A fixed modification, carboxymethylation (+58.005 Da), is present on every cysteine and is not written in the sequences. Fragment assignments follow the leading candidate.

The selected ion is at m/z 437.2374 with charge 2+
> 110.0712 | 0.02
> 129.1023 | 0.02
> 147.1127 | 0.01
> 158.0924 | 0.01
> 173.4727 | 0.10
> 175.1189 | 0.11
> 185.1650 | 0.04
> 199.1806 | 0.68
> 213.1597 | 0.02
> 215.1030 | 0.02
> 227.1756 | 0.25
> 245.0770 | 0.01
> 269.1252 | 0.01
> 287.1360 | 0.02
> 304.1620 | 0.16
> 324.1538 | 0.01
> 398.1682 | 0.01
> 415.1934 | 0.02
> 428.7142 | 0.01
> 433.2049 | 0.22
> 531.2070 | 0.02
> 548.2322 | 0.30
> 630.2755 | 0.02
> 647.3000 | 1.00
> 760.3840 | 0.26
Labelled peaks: y1-NH3 (158.0924) | y1 (175.1189) | internal LV-CO (185.1650) | a2 (199.1806) | internal LV (213.1597) | internal VD (215.1030) | b2 (227.1756) | internal DE (245.0770) | y2-NH3 (287.1360) | y2 (304.1620) | y5²⁺ (324.1538) | y3-H2O (415.1934) | y3 (433.2049) | y4-NH3 (531.2070) | y4 (548.2322) | y5-NH3 (630.2755) | y5 (647.3000) | y6 (760.3840)
Peptide: ILVDEER - 99%
Modifications: none
Calculated monoisotopic mass: 872.4603 Da
Precursor mass error: -0.1 ppm
Intensity explained: 95%
Bond coverage: 6 of 6
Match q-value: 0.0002
Measured neutral mass: 872.460 Da

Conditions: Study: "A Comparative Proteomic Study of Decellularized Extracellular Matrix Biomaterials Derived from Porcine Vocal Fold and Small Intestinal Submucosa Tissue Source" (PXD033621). In terms of species, the sample is from Sus scrofa. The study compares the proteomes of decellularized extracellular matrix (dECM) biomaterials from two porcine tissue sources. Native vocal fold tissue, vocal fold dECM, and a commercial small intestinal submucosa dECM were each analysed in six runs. Digested with trypsin. Spectra were acquired on Orbitrap Fusion.